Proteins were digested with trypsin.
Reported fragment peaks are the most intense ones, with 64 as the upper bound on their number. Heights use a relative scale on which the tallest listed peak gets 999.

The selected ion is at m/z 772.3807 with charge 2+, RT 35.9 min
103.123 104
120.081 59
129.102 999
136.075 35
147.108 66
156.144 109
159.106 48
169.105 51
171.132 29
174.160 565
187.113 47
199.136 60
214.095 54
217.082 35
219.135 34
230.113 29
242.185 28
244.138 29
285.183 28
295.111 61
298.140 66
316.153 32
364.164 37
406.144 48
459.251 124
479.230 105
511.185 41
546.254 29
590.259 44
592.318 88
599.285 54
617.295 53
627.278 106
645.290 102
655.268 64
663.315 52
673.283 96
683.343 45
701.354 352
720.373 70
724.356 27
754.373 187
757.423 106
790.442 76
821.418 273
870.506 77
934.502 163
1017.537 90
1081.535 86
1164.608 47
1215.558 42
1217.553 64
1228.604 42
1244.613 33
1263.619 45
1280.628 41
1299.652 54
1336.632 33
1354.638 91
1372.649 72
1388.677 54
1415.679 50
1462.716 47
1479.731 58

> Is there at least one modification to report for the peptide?
Yes, it bears oxidation on M5 and oxidation on M11.

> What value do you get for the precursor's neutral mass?
Using (m/z − 1.00728) × 2, the mass is 1542.747 Da.

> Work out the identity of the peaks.
479.230 y4, 592.318 y5 +L, 720.373 y6 +Q, 821.418 y7 +T, 934.502 y8 +I, 1081.535 y9 +M[+15.9949], 1228.604 y10 +F, 316.153 b3 +VSE, 129.102 y1-18, 757.423 y7-64, 870.506 y8-64, 1017.537 y9-64, 1164.608 y10-64, 298.140 b3-18, 546.254 b5-64, 120.081 Imm-F

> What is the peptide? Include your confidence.
- VSEFM[+15.9949]ITQLGM[+15.9949]QK (99%)

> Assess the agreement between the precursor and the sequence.
The m/z calculates to 772.3784, so the error is +3.0 ppm.